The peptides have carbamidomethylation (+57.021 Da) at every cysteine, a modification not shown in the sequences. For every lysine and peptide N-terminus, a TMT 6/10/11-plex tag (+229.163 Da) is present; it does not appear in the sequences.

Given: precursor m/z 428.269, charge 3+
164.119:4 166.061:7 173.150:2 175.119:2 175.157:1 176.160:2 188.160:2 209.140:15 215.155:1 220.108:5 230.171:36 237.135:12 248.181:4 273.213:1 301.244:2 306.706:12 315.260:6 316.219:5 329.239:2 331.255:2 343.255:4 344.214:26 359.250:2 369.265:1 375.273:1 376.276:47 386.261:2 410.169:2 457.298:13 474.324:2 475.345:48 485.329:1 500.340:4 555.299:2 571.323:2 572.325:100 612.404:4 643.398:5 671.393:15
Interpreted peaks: 376.28 = y1 +K | 475.35 = y2 +V | 612.40 = y3 +H | 306.71 = y3++ | 344.21 = b1 +N | 457.30 = b2 +I | 572.33 = b3 +D | 671.39 = b4 +V | 359.25 = y1-NH3 | 555.30 = b3-NH3 | 316.22 = a1 | 643.40 = a4 | 209.14 = VH-CO internal | 237.14 = VH internal | 230.17 = tag ion
Proposed peptides:
1) NIDVHVK (prob. 0.99)
PTMs: only the fixed ones | Formula: C52[13C]8H101N13[15N]2O15 | Calculated mass: 1281.7811 Da | Intensity explained: 85% | Backbone bonds with an ion: 6 of 6 | Species: Mus musculus | Order not shown by the fragments: none

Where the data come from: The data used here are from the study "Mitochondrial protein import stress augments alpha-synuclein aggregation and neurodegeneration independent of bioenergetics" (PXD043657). Sample species: Mus musculus. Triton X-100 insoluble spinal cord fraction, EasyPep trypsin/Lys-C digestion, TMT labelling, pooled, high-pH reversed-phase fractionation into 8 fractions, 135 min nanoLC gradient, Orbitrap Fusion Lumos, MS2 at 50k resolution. Recorded for this sample: material: spinal cord, Triton X-100 insoluble fraction; extract: 0.5% Triton X-100 insoluble fraction. The protease used was trypsin. Run on Orbitrap Fusion Lumos.